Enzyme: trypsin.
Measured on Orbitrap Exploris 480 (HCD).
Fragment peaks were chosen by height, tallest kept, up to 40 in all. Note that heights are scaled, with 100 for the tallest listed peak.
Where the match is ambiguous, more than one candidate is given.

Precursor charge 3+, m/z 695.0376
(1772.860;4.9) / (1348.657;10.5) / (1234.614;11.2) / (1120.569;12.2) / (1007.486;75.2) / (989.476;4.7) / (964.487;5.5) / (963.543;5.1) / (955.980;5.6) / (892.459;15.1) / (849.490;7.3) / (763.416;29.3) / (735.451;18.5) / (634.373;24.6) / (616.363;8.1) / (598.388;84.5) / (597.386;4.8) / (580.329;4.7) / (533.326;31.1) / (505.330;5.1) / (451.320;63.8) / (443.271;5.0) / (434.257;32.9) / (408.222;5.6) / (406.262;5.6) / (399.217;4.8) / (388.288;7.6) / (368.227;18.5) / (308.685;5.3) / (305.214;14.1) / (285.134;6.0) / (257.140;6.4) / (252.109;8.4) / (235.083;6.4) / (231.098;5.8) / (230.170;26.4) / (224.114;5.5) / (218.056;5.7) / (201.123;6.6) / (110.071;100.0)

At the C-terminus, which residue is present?
That is lysine (K).

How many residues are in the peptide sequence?
It contains 12 residues.

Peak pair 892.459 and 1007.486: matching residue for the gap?
Delta = 115.027; match: aspartate (D) (residue mass 115.027).

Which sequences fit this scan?
(+304.21)-EVTEEDLNNHFK(+304.21), probability 0.99

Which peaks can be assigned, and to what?
y1 451.32
y2 598.39
y3 735.45
y3++ 368.23
y4 849.49
b1 434.26
b2 533.33
b3 634.37
b4 763.42
b5 892.46
b6 1007.49
b7 1120.57
b8 1234.61
b9 1348.66
b3-H2O 616.36
b6-H2O 989.48
a1 406.26
a2 505.33
internal-VT 201.12
internal-NH-CO 224.11
internal-TE 231.10
internal-NH 252.11
internal-HF-CO 257.14
internal-HF 285.13
immonium H 110.07
intact tag 305.21

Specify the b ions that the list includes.
b1, b2, b3, b4, b5, b6, b7, b8 and b9.